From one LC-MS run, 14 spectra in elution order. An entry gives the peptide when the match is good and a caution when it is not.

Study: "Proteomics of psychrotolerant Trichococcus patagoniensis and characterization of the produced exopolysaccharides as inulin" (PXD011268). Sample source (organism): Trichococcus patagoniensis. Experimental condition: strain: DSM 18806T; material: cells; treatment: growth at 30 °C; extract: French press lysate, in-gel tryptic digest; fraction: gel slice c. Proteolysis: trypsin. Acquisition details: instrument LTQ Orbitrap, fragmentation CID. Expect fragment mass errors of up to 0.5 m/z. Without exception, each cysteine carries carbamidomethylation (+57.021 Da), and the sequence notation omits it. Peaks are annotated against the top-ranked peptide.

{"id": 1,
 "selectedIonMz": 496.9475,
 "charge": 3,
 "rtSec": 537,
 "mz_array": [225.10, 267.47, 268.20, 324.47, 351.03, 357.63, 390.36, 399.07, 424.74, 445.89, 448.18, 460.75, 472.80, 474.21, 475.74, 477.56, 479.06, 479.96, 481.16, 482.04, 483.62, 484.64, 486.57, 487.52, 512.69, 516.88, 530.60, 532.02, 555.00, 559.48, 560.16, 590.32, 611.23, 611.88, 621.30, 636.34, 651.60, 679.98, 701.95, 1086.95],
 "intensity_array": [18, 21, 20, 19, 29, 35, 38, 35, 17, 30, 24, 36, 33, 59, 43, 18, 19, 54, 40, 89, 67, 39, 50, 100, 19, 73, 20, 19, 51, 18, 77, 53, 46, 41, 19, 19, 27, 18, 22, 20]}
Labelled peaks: none
Candidate: no confident match

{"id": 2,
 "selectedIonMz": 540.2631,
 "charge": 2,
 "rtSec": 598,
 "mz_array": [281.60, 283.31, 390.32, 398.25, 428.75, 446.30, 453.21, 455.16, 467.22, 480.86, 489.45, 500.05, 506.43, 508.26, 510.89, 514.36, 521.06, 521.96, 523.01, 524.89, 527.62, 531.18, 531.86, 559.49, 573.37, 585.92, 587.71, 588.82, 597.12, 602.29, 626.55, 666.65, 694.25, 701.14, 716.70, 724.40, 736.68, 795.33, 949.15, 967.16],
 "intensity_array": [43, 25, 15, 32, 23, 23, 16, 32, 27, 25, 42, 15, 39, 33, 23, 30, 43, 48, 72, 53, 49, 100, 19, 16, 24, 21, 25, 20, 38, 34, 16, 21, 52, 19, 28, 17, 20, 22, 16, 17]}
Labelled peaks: y(7)++ (398.25); y(8)++ (455.16); precursor-H2O++ (531.18); b(6)-NH3 (573.37); y(6) (694.25); y(7) (795.33)
Candidate: LGNTGM[+15.9949]EVSR
Probability correct: 0.55
Other candidates: n/a

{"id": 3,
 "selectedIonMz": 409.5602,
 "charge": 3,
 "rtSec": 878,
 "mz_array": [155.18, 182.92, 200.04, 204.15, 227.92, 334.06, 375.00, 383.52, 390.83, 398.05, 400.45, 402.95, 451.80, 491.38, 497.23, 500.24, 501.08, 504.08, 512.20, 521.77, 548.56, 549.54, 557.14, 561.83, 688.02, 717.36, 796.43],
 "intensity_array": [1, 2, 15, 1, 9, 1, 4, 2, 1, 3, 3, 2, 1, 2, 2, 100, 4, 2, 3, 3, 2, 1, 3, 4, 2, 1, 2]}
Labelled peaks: a(2) (200.04); b(2) (227.92); y(6)++ (383.52); y(8)++ (500.24); b(8)++ (512.20); y(9)++ (557.14)
Candidate: NIPHRYLEGK
Probability correct: 0.95
Other candidates: n/a
Precursor mass error: +1.6 ppm; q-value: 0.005; Residues the ladder does not order: P3-H4, R5-E8, G9-K10

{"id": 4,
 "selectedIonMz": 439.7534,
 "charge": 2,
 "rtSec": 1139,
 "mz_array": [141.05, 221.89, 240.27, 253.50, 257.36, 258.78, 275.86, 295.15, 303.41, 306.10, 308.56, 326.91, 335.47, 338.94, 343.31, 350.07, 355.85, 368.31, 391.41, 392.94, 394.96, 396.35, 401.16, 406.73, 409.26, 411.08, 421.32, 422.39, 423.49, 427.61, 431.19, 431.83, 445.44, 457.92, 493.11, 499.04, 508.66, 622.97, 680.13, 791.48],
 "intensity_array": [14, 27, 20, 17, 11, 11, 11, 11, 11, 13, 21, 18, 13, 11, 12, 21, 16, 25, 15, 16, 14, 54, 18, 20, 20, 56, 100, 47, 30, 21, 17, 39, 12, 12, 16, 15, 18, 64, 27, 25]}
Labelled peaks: none
Candidate: no reliable match

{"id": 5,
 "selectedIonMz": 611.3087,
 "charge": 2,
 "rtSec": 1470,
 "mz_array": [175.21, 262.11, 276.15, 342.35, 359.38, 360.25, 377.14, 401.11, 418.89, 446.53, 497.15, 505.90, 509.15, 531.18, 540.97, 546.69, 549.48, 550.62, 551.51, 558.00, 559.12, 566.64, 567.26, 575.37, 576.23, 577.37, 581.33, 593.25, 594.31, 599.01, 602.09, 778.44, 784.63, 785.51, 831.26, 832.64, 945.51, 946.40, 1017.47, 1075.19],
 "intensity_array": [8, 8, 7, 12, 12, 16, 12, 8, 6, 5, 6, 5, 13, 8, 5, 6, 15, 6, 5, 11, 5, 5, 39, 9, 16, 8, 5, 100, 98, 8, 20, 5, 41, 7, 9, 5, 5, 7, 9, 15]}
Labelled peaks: b(3) (276.15); y(3) (359.38); y(10)++ (509.15); y(5) (558.00); y(5) 13C (559.12); precursor-H2O++ (602.09); y(8) (831.26); y(9) (946.40); y(10) (1017.47); b(11) (1075.19)
Candidate: GFADDGTQALVK
Probability correct: 0.85
Other candidates: n/a
Precursor mass error: -0.7 ppm; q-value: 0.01; Residues the ladder does not order: G1-F2, D5-T7, Q8-A9, L10-V11

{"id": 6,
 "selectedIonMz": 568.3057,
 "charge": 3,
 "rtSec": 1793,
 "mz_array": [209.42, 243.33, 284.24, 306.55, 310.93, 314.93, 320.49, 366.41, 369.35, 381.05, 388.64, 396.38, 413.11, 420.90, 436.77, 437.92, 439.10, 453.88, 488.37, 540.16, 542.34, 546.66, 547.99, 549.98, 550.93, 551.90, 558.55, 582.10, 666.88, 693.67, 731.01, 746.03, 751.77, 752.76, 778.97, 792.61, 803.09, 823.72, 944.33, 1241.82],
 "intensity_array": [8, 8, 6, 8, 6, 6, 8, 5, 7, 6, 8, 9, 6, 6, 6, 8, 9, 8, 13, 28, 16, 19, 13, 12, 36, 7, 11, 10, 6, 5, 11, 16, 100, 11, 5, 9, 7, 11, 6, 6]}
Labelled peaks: none
Candidate: unidentified

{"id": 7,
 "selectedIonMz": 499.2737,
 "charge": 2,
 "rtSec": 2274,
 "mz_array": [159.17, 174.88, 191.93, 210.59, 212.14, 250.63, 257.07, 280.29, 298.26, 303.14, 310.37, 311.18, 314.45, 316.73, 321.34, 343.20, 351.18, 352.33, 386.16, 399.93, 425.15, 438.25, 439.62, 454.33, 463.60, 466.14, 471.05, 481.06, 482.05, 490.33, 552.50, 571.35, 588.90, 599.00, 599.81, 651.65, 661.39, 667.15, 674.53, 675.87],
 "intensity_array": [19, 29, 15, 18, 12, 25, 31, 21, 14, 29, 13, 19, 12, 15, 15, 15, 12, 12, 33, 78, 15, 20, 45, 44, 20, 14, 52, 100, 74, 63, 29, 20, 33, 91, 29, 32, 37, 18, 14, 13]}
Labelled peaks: none
Candidate: unassigned

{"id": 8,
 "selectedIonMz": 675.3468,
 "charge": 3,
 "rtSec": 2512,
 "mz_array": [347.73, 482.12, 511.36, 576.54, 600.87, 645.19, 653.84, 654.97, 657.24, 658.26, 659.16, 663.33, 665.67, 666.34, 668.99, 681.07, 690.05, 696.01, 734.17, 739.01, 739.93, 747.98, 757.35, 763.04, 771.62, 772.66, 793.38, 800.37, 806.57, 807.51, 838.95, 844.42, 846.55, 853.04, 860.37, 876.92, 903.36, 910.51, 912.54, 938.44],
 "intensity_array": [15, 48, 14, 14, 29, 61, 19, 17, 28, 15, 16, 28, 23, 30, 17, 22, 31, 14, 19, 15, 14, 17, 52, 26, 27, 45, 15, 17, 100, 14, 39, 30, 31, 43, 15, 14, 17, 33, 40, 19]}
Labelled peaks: y(4) (482.12); y(5) (645.19); b(6)-H2O or y(12)-H2O++ (663.33); b(13)++ (690.05); y(14)++ (757.35); b(14)-H2O++ (763.04); y(15)++ (838.95); b(15)-H2O++ (844.42); y(16)++ (912.54)
Candidate: AEFYGLGGKLETLYYGSR
Probability correct: 0.90
Other candidates: n/a
Precursor mass error: +6.7 ppm; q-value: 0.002; Residues the ladder does not order: A1-E2, G5-L13, Y15-R18

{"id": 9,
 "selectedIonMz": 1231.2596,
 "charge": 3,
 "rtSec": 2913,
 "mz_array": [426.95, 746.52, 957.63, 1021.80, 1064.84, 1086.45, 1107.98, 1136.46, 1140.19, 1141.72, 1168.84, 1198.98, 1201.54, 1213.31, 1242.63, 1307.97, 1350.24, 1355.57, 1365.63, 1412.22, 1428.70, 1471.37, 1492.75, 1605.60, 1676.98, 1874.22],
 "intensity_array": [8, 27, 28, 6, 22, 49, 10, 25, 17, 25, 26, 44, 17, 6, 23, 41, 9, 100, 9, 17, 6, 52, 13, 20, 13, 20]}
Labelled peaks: b(21)++ (1064.84); b(23)++ (1136.46); y(22)++ (1168.84); b(13) (1355.57); y(13) (1492.75); y(15) (1676.98)
Candidate: MIELSSHSTSNPAGPSQYGALAALTGPQDFVEEMR
Probability correct: 0.60
Other candidates: n/a

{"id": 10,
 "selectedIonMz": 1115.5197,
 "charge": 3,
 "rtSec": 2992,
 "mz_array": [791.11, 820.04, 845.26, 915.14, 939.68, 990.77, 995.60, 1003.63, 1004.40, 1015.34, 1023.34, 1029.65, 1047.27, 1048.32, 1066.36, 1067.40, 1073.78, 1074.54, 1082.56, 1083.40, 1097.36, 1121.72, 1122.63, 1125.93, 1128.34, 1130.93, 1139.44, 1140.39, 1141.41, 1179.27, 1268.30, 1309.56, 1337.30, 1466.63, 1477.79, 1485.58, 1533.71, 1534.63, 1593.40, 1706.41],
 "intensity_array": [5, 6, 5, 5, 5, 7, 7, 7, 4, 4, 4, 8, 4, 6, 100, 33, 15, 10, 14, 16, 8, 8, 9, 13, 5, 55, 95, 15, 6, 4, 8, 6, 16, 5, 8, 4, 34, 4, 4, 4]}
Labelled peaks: none
Candidate: no reliable match

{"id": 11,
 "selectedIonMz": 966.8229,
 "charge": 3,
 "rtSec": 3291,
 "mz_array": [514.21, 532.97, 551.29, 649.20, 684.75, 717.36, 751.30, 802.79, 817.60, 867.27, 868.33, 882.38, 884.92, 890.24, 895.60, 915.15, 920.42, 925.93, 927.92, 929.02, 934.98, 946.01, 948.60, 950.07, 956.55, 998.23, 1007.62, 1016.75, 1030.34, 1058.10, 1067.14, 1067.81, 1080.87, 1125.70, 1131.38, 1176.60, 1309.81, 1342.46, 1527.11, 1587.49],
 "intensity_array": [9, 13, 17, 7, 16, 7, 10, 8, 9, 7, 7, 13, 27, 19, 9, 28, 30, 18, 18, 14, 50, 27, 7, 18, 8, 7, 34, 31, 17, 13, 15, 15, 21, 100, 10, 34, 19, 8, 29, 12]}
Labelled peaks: y(5) (649.20); y(7) (867.27); b(16)++ (884.92); b(17)-H2O++ (925.93); b(17)++ (934.98); b(18)-H2O++ (1007.62); b(18)++ (1016.75); y(8) (1030.34); b(20)++ (1125.70); y(9) (1131.38)
Candidate: M[+15.9949]IFHGVISAPM[+15.9949]FLYGATYFAPYITR
Probability correct: 0.60
Other candidates: n/a

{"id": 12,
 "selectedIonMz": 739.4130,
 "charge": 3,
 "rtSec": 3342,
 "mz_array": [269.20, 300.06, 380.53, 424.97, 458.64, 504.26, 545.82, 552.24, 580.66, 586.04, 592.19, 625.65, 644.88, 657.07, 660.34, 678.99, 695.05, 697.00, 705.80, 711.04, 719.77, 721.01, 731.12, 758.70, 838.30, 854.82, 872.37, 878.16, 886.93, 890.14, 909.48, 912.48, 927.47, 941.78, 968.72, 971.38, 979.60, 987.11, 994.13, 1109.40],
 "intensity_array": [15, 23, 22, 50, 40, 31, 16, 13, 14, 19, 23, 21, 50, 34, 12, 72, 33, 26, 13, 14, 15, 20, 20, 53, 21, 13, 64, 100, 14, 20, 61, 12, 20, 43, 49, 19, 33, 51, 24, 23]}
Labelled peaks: none
Candidate: no confident match

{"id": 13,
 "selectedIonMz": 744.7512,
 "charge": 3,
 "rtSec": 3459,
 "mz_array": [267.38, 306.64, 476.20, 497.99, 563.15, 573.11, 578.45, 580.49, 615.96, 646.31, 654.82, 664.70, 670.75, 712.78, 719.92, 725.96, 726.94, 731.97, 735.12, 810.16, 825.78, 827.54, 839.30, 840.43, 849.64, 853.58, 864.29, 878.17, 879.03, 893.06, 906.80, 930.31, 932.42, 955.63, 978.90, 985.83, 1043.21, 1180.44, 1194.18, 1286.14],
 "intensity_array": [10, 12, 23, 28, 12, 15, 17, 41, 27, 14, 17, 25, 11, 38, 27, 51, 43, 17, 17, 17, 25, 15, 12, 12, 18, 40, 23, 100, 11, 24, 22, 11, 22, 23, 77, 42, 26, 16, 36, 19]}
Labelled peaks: b(11)++ or y(16)-H2O+++ (670.75); b(7) (839.30); y(17)++ (1043.21)
Candidate: FGMNYLIKLMKIEFPFLK
Probability correct: 0.25
Other candidates: n/a

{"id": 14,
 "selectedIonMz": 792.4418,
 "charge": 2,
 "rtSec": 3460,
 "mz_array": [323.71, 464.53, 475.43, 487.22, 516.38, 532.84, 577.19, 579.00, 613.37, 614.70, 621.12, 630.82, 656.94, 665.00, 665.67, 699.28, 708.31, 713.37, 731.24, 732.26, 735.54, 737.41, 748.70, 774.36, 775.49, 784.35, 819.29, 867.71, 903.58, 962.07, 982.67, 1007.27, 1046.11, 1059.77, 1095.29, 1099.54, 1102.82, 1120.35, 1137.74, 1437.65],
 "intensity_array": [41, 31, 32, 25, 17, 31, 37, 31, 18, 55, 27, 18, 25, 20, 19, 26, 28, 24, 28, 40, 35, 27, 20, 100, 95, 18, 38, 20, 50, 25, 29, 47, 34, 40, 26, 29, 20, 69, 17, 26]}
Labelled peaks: y(5) (577.19); b(6)-H2O (713.37); b(6) (731.24); y(8) (982.67); b(8) (1007.27); y(9) (1095.29); b(9) (1120.35); b(12) (1437.65)
Candidate: FIDLLEYIIPGYK
Probability correct: 0.75
Other candidates: n/a